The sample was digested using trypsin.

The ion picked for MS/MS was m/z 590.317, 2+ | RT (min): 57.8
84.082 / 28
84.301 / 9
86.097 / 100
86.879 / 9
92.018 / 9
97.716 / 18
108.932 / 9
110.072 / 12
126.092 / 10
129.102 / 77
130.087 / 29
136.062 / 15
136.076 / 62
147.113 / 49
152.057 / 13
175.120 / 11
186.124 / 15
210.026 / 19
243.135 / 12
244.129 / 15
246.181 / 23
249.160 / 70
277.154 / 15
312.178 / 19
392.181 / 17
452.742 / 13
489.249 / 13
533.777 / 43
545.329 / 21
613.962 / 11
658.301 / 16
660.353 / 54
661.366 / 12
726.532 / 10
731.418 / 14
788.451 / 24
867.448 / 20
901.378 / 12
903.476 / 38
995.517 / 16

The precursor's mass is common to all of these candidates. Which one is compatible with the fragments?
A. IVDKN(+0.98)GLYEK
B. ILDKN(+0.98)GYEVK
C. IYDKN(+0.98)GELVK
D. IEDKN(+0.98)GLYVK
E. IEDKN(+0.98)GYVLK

IYDKN(+0.98)GELVK, labeled C.

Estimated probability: 0.99
Matched peaks:
* 84.082 = imm. K-NH3
* 86.097 = imm. L/I
* 129.102 = y1-H2O
* 130.087 = y1-NH3
* 136.076 = imm. Y
* 147.113 = y1
* 243.135 = int(EL)
* 244.129 = int(DK)
* 246.181 = y2
* 249.160 = a2
* 277.154 = b2
* 392.181 = b3
* 533.777 = y9 2+
* 545.329 = y5
* 660.353 = y6
* 788.451 = y7
* 903.476 = y8